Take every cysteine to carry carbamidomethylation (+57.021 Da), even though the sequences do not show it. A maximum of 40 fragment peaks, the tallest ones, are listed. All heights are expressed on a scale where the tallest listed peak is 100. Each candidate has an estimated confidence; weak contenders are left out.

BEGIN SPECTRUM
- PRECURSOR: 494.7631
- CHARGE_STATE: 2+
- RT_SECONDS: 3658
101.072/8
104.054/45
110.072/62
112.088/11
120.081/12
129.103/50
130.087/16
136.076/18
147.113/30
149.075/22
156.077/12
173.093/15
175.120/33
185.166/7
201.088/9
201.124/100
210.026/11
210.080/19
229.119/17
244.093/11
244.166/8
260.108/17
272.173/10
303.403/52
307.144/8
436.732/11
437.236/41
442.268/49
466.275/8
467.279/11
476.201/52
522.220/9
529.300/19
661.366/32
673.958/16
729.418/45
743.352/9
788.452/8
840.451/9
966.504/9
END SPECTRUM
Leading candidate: MQSLSPPTK
Confidence in the match: 99%
Mods: none
Theoretical neutral mass: 987.5059 Da
Error: +5.8 ppm
Cleavages seen: 4 of 8
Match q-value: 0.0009
From protein: Mitoferrin (mfrn, Q9VAY3)
Residues: 42-50
Taxon: Drosophila melanogaster
Precursor neutral mass: 987.512 Da
Order not fixed by the main ion series: M1-Q2, S3-L4, P6-T8
Labelled peaks: imm. Q = 101.072, imm. M = 104.054, y1-H2O = 129.103, y1-NH3 = 130.087, y1 = 147.113, b2 = 260.108, y4 = 442.268, y5 = 529.300, y7 = 729.418, y8-NH3 = 840.451

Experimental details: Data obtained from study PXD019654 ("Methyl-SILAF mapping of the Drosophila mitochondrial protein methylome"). The sample is from Drosophila melanogaster. The protein sample was treated with trypsin for digestion. Tandem mass spectra were obtained by HCD.